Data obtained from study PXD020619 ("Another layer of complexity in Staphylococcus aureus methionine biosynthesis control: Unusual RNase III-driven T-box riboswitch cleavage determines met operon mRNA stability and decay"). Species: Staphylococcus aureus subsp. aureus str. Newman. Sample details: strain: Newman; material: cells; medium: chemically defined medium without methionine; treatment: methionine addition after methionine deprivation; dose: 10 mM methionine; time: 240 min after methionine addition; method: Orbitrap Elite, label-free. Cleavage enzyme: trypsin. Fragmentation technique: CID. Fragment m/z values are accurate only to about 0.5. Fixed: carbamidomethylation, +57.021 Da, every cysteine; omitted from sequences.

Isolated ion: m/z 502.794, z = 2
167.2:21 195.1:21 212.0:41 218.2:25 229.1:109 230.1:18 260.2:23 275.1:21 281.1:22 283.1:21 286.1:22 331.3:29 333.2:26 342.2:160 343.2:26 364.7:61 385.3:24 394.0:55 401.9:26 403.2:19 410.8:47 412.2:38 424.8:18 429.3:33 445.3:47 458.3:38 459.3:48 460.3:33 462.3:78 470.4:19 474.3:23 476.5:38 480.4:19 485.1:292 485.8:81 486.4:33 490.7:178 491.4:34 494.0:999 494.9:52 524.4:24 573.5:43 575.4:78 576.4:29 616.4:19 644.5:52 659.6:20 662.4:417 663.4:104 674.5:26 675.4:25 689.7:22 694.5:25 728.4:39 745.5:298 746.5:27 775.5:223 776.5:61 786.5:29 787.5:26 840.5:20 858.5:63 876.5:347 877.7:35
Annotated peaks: 218.2 y2+, 331.3 y3+, 573.5 y5+, 644.5 y6+, 745.5 y7+, 876.5 y8+, 260.2 b2+, 674.5 b6+, 787.5 b7+, 333.2 a3+, 494.0 p-H2O++, 746.5 y7+ isotope, 877.7 y8+ isotope
Rank 1: KMTALELAK - confident, 99%
Modifications: none
Calculated mass: 1003.5736 Da
Bond coverage: 6 of 8
Protein: DeoR family regulatory protein (NWMN_2213, A0A0H3KA23)
Protein positions: 19-27